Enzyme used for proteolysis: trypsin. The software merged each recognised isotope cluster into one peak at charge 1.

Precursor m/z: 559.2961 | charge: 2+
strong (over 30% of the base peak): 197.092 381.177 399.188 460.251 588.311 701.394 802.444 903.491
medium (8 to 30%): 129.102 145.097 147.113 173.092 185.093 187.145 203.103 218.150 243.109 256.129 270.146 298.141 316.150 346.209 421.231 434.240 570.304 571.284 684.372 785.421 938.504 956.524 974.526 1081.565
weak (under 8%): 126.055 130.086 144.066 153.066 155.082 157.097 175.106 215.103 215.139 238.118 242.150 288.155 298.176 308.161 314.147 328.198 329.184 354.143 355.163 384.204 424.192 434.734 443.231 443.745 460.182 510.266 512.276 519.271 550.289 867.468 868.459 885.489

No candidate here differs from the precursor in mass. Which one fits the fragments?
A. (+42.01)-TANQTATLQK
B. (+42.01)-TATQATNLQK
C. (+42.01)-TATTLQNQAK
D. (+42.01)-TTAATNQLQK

C.

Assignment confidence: high
Peak identities:
m/z 129.102: y1-H2O
m/z 130.086: y1-NH3
m/z 144.066: b1
m/z 145.097: AT-CO internal
m/z 147.113: y1
m/z 155.082: AT-H2O internal
m/z 173.092: AT internal
m/z 175.106: TT-CO internal
m/z 185.093: TT-H2O internal
m/z 187.145: TL-CO internal
m/z 197.092: b2-H2O
m/z 203.103: TT internal
m/z 215.103: b2
m/z 215.139: TL internal
m/z 218.150: y2
m/z 242.150: LQ internal
m/z 243.109: QN internal
m/z 288.155: a3
m/z 298.141: b3-H2O
m/z 314.147: NQA internal
m/z 316.150: b3
m/z 328.198: y3-H2O
m/z 329.184: y3-NH3
m/z 346.209: y3
m/z 399.188: b4-H2O
m/z 460.251: y4
m/z 512.276: b5-H2O
m/z 550.289: prec-H2O 2+
m/z 571.284: y5-NH3
m/z 588.311: y5
m/z 684.372: y6-NH3
m/z 701.394: y6
m/z 785.421: y7-NH3
m/z 802.444: y7
m/z 903.491: y8
m/z 956.524: y9-H2O
m/z 974.526: y9